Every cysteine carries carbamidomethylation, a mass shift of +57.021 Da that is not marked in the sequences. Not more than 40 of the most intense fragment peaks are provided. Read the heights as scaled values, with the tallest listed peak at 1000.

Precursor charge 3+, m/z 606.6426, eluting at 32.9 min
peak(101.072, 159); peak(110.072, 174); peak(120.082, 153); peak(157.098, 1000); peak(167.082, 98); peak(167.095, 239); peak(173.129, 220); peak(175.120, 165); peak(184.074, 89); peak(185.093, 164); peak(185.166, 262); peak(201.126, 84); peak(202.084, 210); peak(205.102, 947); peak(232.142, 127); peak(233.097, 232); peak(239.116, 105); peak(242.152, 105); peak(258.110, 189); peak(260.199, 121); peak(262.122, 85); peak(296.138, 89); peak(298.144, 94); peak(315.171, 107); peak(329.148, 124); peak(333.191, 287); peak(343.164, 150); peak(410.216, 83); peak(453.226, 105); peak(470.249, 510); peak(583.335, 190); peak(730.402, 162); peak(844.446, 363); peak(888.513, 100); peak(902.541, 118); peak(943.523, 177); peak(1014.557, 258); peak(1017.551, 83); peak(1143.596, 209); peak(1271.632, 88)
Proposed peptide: TMNSLQEAVNFIHTGR - 99%
Mods: none
Chemical formula: C77H124N24O25S
Theoretical neutral mass: 1816.8890 Da
Matched intensity: 67%
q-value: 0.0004
Precursor neutral mass: 1816.906 Da
Stretches of unproven order: T1-M2, N3-Q6
Peak labels: 101.072 -> immonium Q, 110.072 -> immonium H, 120.082 -> immonium F, 173.129 -> internal SL-CO, 175.120 -> y1, 184.074 -> internal NS-H2O, 201.126 -> internal SL, 202.084 -> internal NS, 205.102 -> a2, 232.142 -> y2, 233.097 -> b2, 239.116 -> internal HT, 242.152 -> internal LQ, 258.110 -> internal QE, 262.122 -> internal NF, 296.138 -> internal HTG, 329.148 -> internal QEA, 333.191 -> y3, 453.226 -> y4-NH3, 470.249 -> y4, 583.335 -> y5, 730.402 -> y6, 844.446 -> y7, 943.523 -> y8, 1014.557 -> y9, 1143.596 -> y10

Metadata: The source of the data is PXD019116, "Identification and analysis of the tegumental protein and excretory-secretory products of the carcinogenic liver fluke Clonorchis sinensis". Species in the dataset: Rattus norvegicus and Clonorchis sinensis. Conditions of this sample: time: adult stage. The protease used was trypsin. MS/MS acquired on LTQ Orbitrap Elite.